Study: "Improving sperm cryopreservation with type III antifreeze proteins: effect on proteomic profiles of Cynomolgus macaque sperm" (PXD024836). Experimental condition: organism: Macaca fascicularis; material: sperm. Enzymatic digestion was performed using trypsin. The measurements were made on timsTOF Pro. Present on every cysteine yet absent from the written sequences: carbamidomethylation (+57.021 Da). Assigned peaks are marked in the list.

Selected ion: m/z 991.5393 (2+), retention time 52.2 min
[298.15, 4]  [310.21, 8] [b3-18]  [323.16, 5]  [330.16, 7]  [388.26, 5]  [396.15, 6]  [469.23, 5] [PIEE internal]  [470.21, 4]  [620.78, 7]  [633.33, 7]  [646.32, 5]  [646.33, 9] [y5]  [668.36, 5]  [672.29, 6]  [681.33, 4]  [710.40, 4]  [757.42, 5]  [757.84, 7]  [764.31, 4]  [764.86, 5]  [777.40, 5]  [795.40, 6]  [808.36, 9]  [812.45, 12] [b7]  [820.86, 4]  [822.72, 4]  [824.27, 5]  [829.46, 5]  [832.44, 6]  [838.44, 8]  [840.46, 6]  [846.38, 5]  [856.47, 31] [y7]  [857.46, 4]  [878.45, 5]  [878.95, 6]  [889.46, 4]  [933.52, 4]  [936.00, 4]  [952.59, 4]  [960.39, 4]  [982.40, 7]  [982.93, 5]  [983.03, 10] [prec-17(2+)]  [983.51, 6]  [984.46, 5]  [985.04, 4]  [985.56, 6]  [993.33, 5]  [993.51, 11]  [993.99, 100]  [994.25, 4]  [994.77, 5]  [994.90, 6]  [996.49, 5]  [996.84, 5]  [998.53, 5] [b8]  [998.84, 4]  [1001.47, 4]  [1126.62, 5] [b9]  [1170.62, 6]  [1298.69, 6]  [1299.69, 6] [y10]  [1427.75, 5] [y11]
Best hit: LITINQQ(+0.98)WKPIEELQK
Estimated probability: 0.70
Also possible: LITINQ(+0.98)QWKPIEELQK [0.20]
The site of the modification is ambiguous.
Neutral mass: 1981.064 Da